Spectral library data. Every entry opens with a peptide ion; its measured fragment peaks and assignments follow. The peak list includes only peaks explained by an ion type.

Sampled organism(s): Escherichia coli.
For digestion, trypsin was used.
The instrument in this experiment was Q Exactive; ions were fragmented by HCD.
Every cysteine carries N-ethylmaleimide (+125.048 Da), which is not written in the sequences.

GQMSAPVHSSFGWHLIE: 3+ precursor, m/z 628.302
104.053,8 immonium M / 110.071,100 immonium H
120.080,7 immonium F / 131.082,6 int(SA-CO)
141.066,16 int(SA-H2O) / 148.060,4 y1
158.092,3 a2 / 159.077,3 int(SA)
159.092,7 immonium W / 169.061,60 b2-NH3
169.133,13 int(PV-CO) / 186.087,97 b2
197.128,2 int(PV) / 199.179,11 int(LI-CO)
201.070,2 int(MS-H2O) / 219.079,2 int(MS)
223.154,3 int(HL-CO) / 225.098,3 int(HS)
227.175,4 int(LI) / 251.150,10 int(HL)
256.127,2 int(SAP) / 261.144,7 y2
317.127,4 b3 / 334.186,6 int(PVH)
364.232,2 int(HLI) / 381.167,2 int(GWH)
511.285,7 y4 / 988.480,2 y8
1075.521,8 y9 / 1212.573,7 y10
ID confidence: 99%